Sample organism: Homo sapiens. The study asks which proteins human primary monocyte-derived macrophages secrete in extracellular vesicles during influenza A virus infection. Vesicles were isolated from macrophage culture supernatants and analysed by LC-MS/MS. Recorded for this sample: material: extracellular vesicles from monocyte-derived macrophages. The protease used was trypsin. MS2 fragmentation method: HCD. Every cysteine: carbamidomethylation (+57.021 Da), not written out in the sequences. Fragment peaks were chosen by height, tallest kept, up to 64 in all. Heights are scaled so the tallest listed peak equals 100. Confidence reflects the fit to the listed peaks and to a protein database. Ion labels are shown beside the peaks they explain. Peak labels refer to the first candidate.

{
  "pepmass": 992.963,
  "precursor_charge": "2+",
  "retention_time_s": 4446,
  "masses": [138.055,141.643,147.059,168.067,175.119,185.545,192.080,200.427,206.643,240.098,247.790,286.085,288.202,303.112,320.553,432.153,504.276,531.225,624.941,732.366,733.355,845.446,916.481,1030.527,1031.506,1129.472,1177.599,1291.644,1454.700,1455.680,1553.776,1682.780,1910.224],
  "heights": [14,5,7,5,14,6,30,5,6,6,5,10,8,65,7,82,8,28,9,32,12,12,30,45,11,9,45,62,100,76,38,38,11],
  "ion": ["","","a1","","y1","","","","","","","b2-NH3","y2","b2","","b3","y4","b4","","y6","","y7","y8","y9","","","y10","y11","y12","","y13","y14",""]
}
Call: [Carbamyl]-MQEVYNFNAINNSEIR - 0.99
Chemical formula: C84H129N25O29S
Intensity explained: 74%
Protein match: Leukotriene A-4 hydrolase (LTA4H, P09960)
Protein positions: 521-536
Protein's organism: Homo sapiens